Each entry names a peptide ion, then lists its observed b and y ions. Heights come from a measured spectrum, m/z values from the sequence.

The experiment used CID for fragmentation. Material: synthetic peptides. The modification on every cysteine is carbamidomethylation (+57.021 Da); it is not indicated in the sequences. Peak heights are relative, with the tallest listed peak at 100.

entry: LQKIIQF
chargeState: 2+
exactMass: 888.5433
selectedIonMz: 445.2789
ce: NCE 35
masses: [166.086, 242.150, 294.145, 362.739, 370.245, 388.737, 407.229, 483.329, 520.313, 596.413, 648.408, 724.472, 776.466]
heights: [32, 53, 22, 83, 6, 11, 13, 18, 11, 42, 100, 52, 13]
label: ["y1", "b2", "y2", "b6++", "b3", "y6++", "y3", "b4", "y4", "b5", "y5", "b6", "y6"]

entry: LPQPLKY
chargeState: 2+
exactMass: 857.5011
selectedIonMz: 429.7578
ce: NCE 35
masses: [182.081, 211.144, 310.176, 324.689, 339.203, 373.216, 423.260, 520.313, 549.340, 648.372, 677.434, 745.424]
heights: [18, 7, 10, 3, 16, 100, 2, 34, 10, 11, 20, 9]
label: ["y1", "b2", "y2", "y5++", "b3", "y6++", "y3", "y4", "b5", "y5", "b6", "y6"]

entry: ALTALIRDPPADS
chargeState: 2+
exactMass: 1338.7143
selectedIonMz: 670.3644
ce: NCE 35
masses: [221.077, 286.176, 292.114, 357.213, 379.177, 389.167, 435.719, 470.297, 476.285, 486.219, 492.261, 524.811, 527.780, 560.330, 578.304, 583.381, 601.246, 617.843, 634.846, 739.482, 757.348, 854.509, 870.432, 951.562, 983.516, 1048.615, 1054.553, 1119.652, 1155.600]
heights: [2, 2, 4, 7, 1, 8, 1, 13, 2, 48, 4, 8, 4, 21, 15, 18, 24, 100, 19, 36, 26, 56, 31, 12, 15, 10, 2, 6, 2]
label: ["y2", "b3", "y3", "b4", "y7++", "y4", "y8++", "b5", "b9++", "y5", "y9++", "b10++", "y10++", "b11++", "y11++", "b6", "y6", "b12++", "y12++", "b7", "y7", "b8", "y8", "b9", "y9", "b10", "y10", "b11", "y11"]

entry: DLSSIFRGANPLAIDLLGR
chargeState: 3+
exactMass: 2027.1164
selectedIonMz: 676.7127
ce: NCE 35
masses: [229.118, 232.140, 316.150, 345.224, 403.182, 458.309, 474.251, 484.300, 516.266, 531.272, 541.322, 573.336, 579.799, 605.351, 636.341, 663.335, 683.402, 686.420, 728.401, 756.936, 757.457, 785.915, 813.478, 819.436, 842.457, 856.994, 870.541, 876.457, 898.999, 900.510, 927.510, 947.495, 967.594, 1061.537, 1081.636]
heights: [3, 8, 2, 7, 2, 10, 2, 28, 8, 6, 6, 24, 13, 2, 22, 19, 2, 32, 19, 32, 100, 11, 14, 2, 15, 19, 4, 1, 23, 35, 3, 5, 9, 11, 1]
label: ["b2", "y2", "b3", "y3", "b4", "y4", "b9++", "y9++", "b5", "b10++", "y10++", "y5", "b11++", "y12++", "b12++", "b6", "y13++", "y6", "b14++", "y14++", "y7", "b15++", "y15++", "b7", "b16++", "y16++", "y8", "b8", "b17++", "y17++", "b18++", "b9", "y9", "b10", "y10"]

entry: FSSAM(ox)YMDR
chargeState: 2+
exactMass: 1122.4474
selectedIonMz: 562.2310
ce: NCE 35
masses: [175.119, 235.108, 290.146, 322.140, 366.146, 393.177, 421.186, 445.181, 488.697, 540.212, 584.250, 703.276, 731.285, 802.322, 834.316, 889.354, 949.343, 976.386]
heights: [3, 22, 12, 1, 11, 6, 13, 36, 16, 14, 41, 4, 39, 22, 4, 100, 10, 17]
label: ["y1", "b2", "y2", "b3", "y5++", "b4", "y3", "y7++", "y8++", "b5", "y4", "b6", "y5", "y6", "b7", "y7", "b8", "y8"]

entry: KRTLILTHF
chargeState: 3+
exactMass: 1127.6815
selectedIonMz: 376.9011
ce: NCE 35
masses: [166.086, 250.171, 259.142, 285.203, 303.145, 306.713, 315.684, 363.255, 386.251, 404.193, 413.779, 482.309, 499.335, 500.801, 517.277, 612.419, 630.361]
heights: [26, 2, 12, 6, 10, 21, 5, 3, 2, 23, 1, 100, 7, 6, 59, 3, 8]
label: ["y1", "b4++", "y4++", "b2", "y2", "b5++", "y5++", "b6++", "b3", "y3", "b7++", "b8++", "b4", "y8++", "y4", "b5", "y5"]

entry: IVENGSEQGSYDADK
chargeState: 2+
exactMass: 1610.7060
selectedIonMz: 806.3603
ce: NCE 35
masses: [262.140, 333.177, 342.202, 448.204, 456.245, 513.267, 550.231, 578.741, 600.299, 611.267, 635.763, 698.299, 700.284, 729.341, 749.818, 755.321, 857.400, 883.379, 914.421, 1001.453, 1012.422, 1099.454, 1156.475, 1164.517, 1270.518, 1279.544, 1350.581, 1399.561, 1465.608]
heights: [5, 10, 7, 28, 6, 6, 2, 3, 4, 31, 8, 20, 91, 13, 20, 100, 19, 52, 7, 8, 39, 35, 54, 11, 64, 16, 9, 52, 14]
label: ["y2", "y3", "b3", "y4", "b4", "b5", "y10++", "y11++", "b6", "y5", "y12++", "y6", "y13++", "b7", "y14++", "y7", "b8", "y8", "b9", "b10", "y9", "y10", "y11", "b11", "y12", "b12", "b13", "y13", "b14"]

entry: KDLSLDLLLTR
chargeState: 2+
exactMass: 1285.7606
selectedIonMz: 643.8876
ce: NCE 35
masses: [244.129, 276.167, 357.213, 389.251, 444.245, 502.335, 522.327, 557.329, 615.419, 672.356, 730.446, 785.440, 843.530, 898.524, 930.562, 1011.608, 1043.646, 1112.656, 1158.673]
heights: [12, 9, 15, 19, 6, 24, 4, 14, 78, 31, 67, 9, 44, 12, 71, 8, 64, 6, 100]
label: ["b2", "y2", "b3", "y3", "b4", "y4", "y9++", "b5", "y5", "b6", "y6", "b7", "y7", "b8", "y8", "b9", "y9", "b10", "y10"]

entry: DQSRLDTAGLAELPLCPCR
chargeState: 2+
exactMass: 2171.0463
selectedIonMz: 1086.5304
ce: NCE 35
masses: [432.202, 487.226, 592.233, 600.310, 629.307, 643.323, 715.337, 786.879, 802.370, 816.385, 843.421, 887.422, 915.454, 921.472, 944.443, 964.988, 1029.017, 1044.496, 1057.527, 1115.534, 1128.564, 1228.618, 1257.607, 1285.639, 1356.676, 1370.691, 1457.724, 1572.751, 1580.828, 1685.835, 1740.859, 1997.942]
heights: [3, 2, 2, 11, 2, 2, 26, 3, 17, 2, 2, 2, 28, 3, 2, 6, 100, 5, 3, 6, 3, 2, 25, 7, 6, 9, 50, 11, 3, 3, 4, 1]
label: ["y3", "b4", "y4", "b5", "b12++", "y11++", "b6", "y14++", "y6", "b7", "y15++", "b8", "y7", "y16++", "b9", "y17++", "y18++", "y8", "b10", "y9", "b11", "y10", "b12", "y11", "y12", "b13", "y13", "y14", "b15", "y15", "b16", "b18"]

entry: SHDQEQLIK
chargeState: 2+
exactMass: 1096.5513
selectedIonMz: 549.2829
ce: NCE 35
masses: [225.098, 260.197, 340.125, 363.146, 373.281, 419.688, 468.184, 501.340, 505.767, 597.226, 630.382, 725.285, 758.441, 838.369, 873.468, 951.453]
heights: [40, 6, 10, 1, 4, 4, 4, 10, 33, 8, 8, 9, 22, 23, 100, 27]
label: ["b2", "y2", "b3", "b6++", "y3", "b7++", "b4", "y4", "y8++", "b5", "y5", "b6", "y6", "b7", "y7", "b8"]